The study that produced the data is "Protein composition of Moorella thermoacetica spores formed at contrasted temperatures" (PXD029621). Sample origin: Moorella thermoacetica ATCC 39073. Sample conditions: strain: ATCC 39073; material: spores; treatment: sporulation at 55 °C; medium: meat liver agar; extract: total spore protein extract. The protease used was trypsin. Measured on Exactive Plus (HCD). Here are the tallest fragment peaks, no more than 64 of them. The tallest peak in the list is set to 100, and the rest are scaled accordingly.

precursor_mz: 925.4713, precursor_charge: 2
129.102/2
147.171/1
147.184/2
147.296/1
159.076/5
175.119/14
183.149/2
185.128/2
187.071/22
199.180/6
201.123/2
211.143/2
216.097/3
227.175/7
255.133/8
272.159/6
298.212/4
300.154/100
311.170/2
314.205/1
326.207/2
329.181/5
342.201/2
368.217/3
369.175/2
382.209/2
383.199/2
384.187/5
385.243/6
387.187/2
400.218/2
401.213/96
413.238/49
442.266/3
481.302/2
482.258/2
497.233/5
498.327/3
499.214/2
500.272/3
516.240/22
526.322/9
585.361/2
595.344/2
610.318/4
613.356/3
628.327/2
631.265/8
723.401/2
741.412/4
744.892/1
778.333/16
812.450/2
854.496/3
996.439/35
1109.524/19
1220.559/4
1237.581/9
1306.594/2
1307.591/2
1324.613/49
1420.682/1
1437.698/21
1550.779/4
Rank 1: DALLISQLAFFDDPER 0.99
Formula: C84H128N20O27; Precursor mass error: +1.2 ppm; Backbone bonds with an ion: 12 of 15; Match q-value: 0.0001; Measured neutral mass: 1848.928 Da; Order not fixed by the main ion series: D1-A2, A9-F10, P14-E15
Peak labels:
b3 300.154
y3 401.213
b4 413.238
y11 1324.613
y8 996.439
y4 516.240
b2 187.071
y12 1437.698
y9 1109.524
y6 778.333
y1 175.119
b5 526.322
y10 1237.581
y5 631.265
internal LL 227.175
a3 272.159
internal LL-28 199.180
a4 385.243
a2 159.076
y3-17 384.187
internal ISQ 329.181
y13 1550.779
y10-17 1220.559
b7 741.412
internal ALL 298.212
b8 854.496
internal SQ 216.097
a5 498.327
internal LISQ 442.266
b6 613.356
y3-18 383.199
b7-18 723.401
internal ISQ-18 311.170
internal AL 185.128
y11-17 1307.591
a6 585.361
y11-18 1306.594
internal SQLA 400.218
b6-18 595.344
y4-17 499.214
internal IS 201.123
y12-17 1420.682
internal LIS 314.205